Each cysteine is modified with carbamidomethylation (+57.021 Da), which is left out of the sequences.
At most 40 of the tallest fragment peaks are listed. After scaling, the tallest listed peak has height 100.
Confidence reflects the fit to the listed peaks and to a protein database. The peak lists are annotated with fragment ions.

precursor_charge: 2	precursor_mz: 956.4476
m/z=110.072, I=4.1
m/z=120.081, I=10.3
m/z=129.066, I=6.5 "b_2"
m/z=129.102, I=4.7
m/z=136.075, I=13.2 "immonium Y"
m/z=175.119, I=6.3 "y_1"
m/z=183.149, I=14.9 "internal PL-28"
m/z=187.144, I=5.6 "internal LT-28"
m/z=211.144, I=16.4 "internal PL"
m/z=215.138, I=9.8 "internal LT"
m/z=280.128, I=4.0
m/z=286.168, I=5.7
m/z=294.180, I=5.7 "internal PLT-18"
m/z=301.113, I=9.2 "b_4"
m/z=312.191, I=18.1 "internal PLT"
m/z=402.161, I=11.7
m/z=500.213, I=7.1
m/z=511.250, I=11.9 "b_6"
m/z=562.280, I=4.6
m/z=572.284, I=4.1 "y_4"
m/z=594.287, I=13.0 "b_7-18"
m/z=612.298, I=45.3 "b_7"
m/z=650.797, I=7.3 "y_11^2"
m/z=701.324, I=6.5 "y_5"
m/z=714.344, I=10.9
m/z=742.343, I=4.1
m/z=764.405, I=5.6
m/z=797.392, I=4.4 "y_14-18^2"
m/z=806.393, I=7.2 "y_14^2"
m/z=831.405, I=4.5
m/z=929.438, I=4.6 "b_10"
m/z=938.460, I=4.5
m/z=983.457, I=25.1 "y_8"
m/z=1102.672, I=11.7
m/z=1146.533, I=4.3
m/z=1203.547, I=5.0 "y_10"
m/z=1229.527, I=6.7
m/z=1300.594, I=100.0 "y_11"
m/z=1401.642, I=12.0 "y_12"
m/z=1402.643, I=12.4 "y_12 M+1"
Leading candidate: GAGDPLTPGYPANEYAYR
Estimated probability: 99%
Other candidates: none
PTMs: none
Formula: C86H122N22O28
Intensity explained: 78%
Protein: Glutamate carboxypeptidase 2 (FOLH1, Q04609)
Protein's organism: Homo sapiens
Precursor neutral mass: 1910.881 Da

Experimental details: This sample is of Homo sapiens origin. Sample details: material: prostate tissue (FFPE); method: Super-SILAC spike-in, Q Exactive; extract: whole cell protein extract, FASP, SAX fractionated. Fragmented using HCD.